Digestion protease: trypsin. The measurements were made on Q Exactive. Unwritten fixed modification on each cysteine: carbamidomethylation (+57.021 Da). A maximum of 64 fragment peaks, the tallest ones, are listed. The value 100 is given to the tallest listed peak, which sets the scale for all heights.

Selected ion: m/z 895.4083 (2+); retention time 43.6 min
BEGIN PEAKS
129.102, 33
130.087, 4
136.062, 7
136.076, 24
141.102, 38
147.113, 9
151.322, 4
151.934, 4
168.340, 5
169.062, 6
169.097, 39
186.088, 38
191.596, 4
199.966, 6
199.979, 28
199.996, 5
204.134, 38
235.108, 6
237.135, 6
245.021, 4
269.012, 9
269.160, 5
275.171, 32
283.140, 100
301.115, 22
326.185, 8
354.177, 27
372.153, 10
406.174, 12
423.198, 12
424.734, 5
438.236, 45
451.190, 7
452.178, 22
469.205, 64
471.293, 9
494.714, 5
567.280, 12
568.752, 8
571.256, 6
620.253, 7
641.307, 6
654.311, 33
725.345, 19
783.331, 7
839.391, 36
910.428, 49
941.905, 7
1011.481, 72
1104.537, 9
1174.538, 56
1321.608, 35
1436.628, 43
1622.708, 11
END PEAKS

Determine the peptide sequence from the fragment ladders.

The precursor at m/z 895.4083 with charge 2+ has a neutral mass of 1788.802 Da.

The y series goes from the C-terminus, and its starting value is water plus a proton (19.018):
y1 147.113: +128.095 = K
y2 204.134: +57.021 = G
y3 275.171: +71.037 = A
y4 438.236: +163.065 = Y
y5 567.280: +129.044 = E
y6 654.311: +87.031 = S
y7 725.345: +71.034 = A
y8 839.391: +114.046 = N
y9 910.428: +71.037 = A
y10 1011.481: +101.053 = T
y11 1174.538: +163.057 = Y
y12 1321.608: +147.070 = F
y13 1436.628: +115.020 = D
Step from the final y ion to the whole peptide (MH+): 353.18 = residues not identified by this step

Starting from a proton (1.007), the b series reads from the N-terminus:
b2 169.097: +168.090 = tentatively A + P, order unknown
b3 283.140: +114.043 = N
b4 354.177: +71.037 = A
b5 469.205: +115.028 = D

Together the steps give <gap 168.090>NADFYTANASEYAGK, with each open stretch written as its mass.

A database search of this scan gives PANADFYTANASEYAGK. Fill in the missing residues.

168.090 Da is PA, whose residues add up to 168.090.
Whole peptide: calculated 1788.795 Da, measured 1788.802.

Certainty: confident
Matched peaks: 129.102 [y1-H2O+] | 130.087 [y1-NH3+] | 136.076 [imm Y] | 141.102 [a2+] | 147.113 [y1+] | 169.097 [b2+] | 186.088 [AN internal] | 204.134 [y2+] | 235.108 [YA internal] | 275.171 [y3+] | 283.140 [b3+] | 301.115 [NAD internal] | 326.185 [a4+] | 354.177 [b4+] | 372.153 [ANAD internal] | 438.236 [y4+] | 451.190 [b5-H2O+] | 452.178 [b5-NH3+] | 469.205 [b5+] | 567.280 [y5+] | 654.311 [y6+] | 725.345 [y7+] | 839.391 [y8+] | 910.428 [y9+] | 1011.481 [y10+] | 1174.538 [y11+] | 1321.608 [y12+] | 1436.628 [y13+]